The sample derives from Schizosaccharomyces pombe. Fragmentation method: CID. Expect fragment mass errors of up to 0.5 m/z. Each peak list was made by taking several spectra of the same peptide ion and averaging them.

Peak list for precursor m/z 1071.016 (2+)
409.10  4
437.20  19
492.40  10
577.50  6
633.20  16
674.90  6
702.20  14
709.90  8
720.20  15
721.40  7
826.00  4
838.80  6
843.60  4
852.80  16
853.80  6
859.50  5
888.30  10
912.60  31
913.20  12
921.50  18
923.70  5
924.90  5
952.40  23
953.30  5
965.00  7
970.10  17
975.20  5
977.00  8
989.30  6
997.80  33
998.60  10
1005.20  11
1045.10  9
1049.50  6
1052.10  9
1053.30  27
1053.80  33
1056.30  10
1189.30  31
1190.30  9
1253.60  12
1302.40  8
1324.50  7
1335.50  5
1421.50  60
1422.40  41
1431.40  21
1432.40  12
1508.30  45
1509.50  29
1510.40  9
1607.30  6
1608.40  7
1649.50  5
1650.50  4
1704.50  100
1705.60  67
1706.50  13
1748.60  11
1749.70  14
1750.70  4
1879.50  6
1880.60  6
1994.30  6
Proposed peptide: LGEHPVSPASVDLESMVMDK
Estimated confidence: 0.99
Modifications: none
Elemental formula: C91H149N23O32S2
Bond coverage: 14 of 19
Explained peaks: 409.10 a4; 437.20 b4; 633.20 b6; 702.20 b7-H2O; 709.90 y6; 720.20 b7; 852.80 y16++; 888.30 b9; 912.60 y17-H2O++; 921.50 y17++; 952.40 y8; 953.30 y8 M+1; 975.20 b10; 977.00 y18-H2O++; 997.80 b19++; 1049.50 y9-H2O; 1056.30 b11-H2O; 1189.30 b12; 1190.30 b12 M+1; 1253.60 y11; 1302.40 b13; 1324.50 y12; 1421.50 y13; 1422.40 y13 M+1; 1431.40 b14; 1432.40 b14 M+1; 1508.30 y14; 1509.50 y14 M+1; 1649.50 b16; 1650.50 b16 M+1; 1704.50 y16; 1705.60 y16 M+1; 1748.60 b17; 1749.70 b17 M+1; 1879.50 b18; 1880.60 b18 M+1